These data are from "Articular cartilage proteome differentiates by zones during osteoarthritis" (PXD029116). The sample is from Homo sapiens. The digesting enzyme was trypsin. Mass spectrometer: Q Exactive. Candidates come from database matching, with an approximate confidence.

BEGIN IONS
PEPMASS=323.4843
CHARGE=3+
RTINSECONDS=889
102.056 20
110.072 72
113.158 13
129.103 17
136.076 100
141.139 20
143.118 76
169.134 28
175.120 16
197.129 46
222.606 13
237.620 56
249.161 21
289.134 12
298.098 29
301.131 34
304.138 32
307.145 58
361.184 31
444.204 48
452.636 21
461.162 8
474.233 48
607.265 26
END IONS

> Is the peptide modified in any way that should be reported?
Yes, the peptide is modified: oxidation on M1 and carbamidomethylation on C6.

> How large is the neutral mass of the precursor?
967.431 Da, which is the difference m/z − 1.00728 multiplied by 3.

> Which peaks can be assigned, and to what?
mz,ion
136.076,Imm-Y
110.072,Imm-H
307.145,y2
444.204,y3
301.131,internal-YH
304.138,y4++
298.098,internal-HC[+57.0215]
607.265,y4
129.103,y1-H2O
222.606,y3++
289.134,y2-H2O
461.162,internal-YHC[+57.0215]

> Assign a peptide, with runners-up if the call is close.
M[+15.9949]TLYHC[+57.0215]K
Est. probability: 0.95

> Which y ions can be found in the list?
y2, y3 and y4.

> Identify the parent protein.
Ribonuclease 4 (RNASE4, P34096), residues 62 to 68.

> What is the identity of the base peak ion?
m/z 136.076: Imm-Y, the immonium ion of tyrosine.